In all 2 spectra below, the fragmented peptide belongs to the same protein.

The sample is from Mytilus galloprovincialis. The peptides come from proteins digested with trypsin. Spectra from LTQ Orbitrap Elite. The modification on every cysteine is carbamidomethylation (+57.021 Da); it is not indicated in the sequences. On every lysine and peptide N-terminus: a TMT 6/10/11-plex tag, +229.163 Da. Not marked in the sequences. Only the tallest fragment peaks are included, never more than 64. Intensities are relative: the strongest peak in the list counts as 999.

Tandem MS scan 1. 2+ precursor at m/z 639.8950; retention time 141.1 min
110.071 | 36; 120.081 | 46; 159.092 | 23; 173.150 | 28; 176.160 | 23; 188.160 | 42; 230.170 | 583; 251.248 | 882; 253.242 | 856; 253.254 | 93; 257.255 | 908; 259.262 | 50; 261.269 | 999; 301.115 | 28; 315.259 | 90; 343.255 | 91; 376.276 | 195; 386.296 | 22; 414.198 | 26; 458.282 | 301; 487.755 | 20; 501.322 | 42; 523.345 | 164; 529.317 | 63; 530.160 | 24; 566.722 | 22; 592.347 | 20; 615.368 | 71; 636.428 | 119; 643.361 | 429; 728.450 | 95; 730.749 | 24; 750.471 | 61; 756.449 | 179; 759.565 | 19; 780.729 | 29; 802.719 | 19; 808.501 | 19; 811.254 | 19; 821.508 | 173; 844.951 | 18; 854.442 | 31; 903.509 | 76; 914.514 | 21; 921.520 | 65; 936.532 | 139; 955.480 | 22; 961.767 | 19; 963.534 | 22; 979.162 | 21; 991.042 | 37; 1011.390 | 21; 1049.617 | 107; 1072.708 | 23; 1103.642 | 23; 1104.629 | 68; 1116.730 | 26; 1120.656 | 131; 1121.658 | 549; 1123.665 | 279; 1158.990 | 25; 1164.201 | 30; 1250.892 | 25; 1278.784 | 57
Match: LDANLFK
Chance of being right: 99%
Other possibilities: none close
Peak annotations: {"376.276": "y_1+", "523.345": "y_2+", "636.428": "y_3+", "750.471": "y_4+", "821.508": "y_5+", "936.532": "y_6+", "343.255": "b_1+", "458.282": "b_2+", "529.317": "b_3+", "643.361": "b_4+", "756.449": "b_5+", "903.509": "b_6+", "315.259": "a_1+", "501.322": "a_3+", "615.368": "a_4+", "728.450": "a_5+", "1278.784": "prec+", "301.115": "DAN internal", "414.198": "DANL internal", "120.081": "imm F", "230.170": "intact tag"}

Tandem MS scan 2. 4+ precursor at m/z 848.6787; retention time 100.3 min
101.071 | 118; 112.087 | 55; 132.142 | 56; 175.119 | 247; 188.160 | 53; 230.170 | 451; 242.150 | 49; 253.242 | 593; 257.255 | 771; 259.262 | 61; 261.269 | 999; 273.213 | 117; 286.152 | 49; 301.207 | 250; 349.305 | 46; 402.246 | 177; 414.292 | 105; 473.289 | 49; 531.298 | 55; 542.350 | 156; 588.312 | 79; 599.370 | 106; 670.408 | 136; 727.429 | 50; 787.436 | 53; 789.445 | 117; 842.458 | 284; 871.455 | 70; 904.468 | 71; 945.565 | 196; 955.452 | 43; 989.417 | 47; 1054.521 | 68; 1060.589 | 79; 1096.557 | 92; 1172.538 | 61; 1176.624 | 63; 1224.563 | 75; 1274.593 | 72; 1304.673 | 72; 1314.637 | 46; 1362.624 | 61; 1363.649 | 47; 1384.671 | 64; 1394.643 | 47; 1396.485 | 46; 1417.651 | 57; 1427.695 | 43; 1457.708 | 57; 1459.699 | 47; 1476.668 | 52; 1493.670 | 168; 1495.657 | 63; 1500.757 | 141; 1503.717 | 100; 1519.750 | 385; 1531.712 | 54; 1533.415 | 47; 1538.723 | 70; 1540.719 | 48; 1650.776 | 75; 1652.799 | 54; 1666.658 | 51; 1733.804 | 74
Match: ALQGAGDRDSNSVLQMSQEDDKGEVQR
Chance of being right: 99%
Other possibilities: none close
Peak annotations: {"175.119": "y_1+", "402.246": "y_3+", "588.312": "y_5+", "945.565": "y_6+", "473.289": "y_6++", "1060.589": "y_7+", "1304.673": "y_9+", "1519.750": "y_11+", "1650.776": "y_12+", "1096.557": "y_17++", "301.207": "b_1+", "414.292": "b_2+", "542.350": "b_3+", "599.370": "b_4+", "670.408": "b_5+", "727.429": "b_6+", "842.458": "b_7+", "1500.757": "b_13+", "871.455": "b_15++", "286.152": "y_2-NH3+", "1384.671": "b_12-NH3+", "273.213": "a_1+", "101.071": "imm Q", "112.087": "imm R-NH3", "230.170": "intact tag"}

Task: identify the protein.
Golgi apparatus protein 1 (MGAL_10B091160, A0A8B6HJY5).

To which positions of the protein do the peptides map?
LDANLFK (561-567), ALQGAGDRDSNSVLQMSQEDDKGEVQR (1027-1053).

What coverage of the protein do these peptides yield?
Coverage 3% (34/1202 residues).